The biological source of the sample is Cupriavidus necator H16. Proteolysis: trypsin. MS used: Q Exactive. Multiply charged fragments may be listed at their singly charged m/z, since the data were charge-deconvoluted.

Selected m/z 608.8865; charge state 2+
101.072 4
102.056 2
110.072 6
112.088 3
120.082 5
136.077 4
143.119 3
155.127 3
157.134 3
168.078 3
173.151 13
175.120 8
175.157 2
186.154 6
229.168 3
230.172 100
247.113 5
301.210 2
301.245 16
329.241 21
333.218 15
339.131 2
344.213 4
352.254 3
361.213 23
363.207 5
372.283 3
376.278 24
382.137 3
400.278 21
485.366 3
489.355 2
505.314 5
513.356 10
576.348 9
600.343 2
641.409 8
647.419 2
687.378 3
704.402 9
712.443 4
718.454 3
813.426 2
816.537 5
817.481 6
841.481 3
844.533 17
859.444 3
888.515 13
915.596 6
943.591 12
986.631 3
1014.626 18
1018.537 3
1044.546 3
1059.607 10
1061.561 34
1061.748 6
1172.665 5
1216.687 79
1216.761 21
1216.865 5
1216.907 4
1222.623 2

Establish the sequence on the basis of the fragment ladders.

The precursor's neutral mass is 1215.758 Da, given m/z 608.8865 and charge 2+.

For the y series, read from the C-terminus and start from water plus a proton (19.018):
y1 376.278: +357.260 = K(+229.16)
y2 505.314: +129.036 = E
y3 576.348: +71.034 = A
y4 704.402: +128.054 = Q
y5 817.481: +113.079 = L/I
y6 888.515: +71.034 = A
From the end of the y ladder to the whole peptide (MH+): 328.25 = V with the terminal +229.16

b series | from N-terminus | start H+ (1.007):
b1 329.241: +328.234 = V with the terminal +229.16
b2 400.278: +71.037 = A
b3 513.356: +113.078 = L/I
b4 641.409: +128.053 = Q
b5 712.443: +71.034 = A
b6 841.481: +129.038 = E
Remainder from the last b ion to MH+ minus water: 357.27 = K(+229.16)

Peptide: [+229.1629]-VAIQAEK[+229.1629] | calculated mass: 1215.759 Da. The mass differences alone cannot distinguish L from I.

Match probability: 0.98
Identified fragments: y1 376.278; y2 505.314; y3 576.348; y4 704.402; y5 817.481; y6 888.515; b1 329.241; b2 400.278; b3 513.356; b4 641.409; b5 712.443; b6 841.481; y4-NH3 687.378; a1 301.245; a2 372.283; a3 485.366; precursor 1216.761